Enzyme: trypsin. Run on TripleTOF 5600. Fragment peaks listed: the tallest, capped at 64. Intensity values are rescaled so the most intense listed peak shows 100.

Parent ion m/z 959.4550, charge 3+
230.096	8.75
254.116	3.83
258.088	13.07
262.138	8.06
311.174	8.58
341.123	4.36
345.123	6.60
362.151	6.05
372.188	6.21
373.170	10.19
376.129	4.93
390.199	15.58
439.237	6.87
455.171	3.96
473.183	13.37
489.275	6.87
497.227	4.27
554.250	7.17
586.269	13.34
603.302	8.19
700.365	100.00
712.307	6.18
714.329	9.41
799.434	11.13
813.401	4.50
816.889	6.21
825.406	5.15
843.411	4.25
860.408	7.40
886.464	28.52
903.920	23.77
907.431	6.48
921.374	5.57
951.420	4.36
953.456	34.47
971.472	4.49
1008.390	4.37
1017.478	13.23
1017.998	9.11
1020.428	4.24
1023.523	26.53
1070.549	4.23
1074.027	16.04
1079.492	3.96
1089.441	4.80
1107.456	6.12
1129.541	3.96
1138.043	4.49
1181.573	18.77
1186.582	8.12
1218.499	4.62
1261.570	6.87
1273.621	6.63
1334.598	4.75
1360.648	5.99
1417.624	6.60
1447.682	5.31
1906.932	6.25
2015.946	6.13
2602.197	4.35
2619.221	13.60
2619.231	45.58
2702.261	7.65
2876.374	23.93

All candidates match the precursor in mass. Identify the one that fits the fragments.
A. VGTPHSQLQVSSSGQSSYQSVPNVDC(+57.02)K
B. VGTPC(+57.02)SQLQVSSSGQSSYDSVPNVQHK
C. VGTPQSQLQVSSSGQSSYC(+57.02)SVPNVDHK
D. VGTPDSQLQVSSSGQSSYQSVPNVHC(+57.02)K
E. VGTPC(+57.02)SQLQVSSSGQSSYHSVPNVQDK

Option E: VGTPC(+57.02)SQLQVSSSGQSSYHSVPNVQDK.

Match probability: 0.99
Peak annotations:
262.138  y2
311.174  VPN internal
345.123  PC(+57.02)S internal
372.188  y3-H2O
373.170  y3-NH3
376.129  C(+57.02)SQ internal
390.199  y3
473.183  PC(+57.02)SQ internal
489.275  y4
497.227  b5-H2O
586.269  PC(+57.02)SQL internal
603.302  y5
700.365  y6
712.307  b7-H2O
714.329  PC(+57.02)SQLQ internal
799.434  y7
816.889  y15++
825.406  b8-H2O
843.411  b8
860.408  y16++
886.464  y8
903.920  y17++
907.431  y25+++
953.456  y18++
971.472  b9
1017.478  y19++
1023.523  y9
1070.549  b10
1074.027  y20++
1129.541  y21-NH3++
1138.043  y21++
1181.573  y22++
1186.582  y10
1261.570  y23++
1273.621  y11
1360.648  y12
2015.946  y19-H2O
2602.197  y24-NH3
2619.221  y24
2702.261  y25-H2O
2876.374  p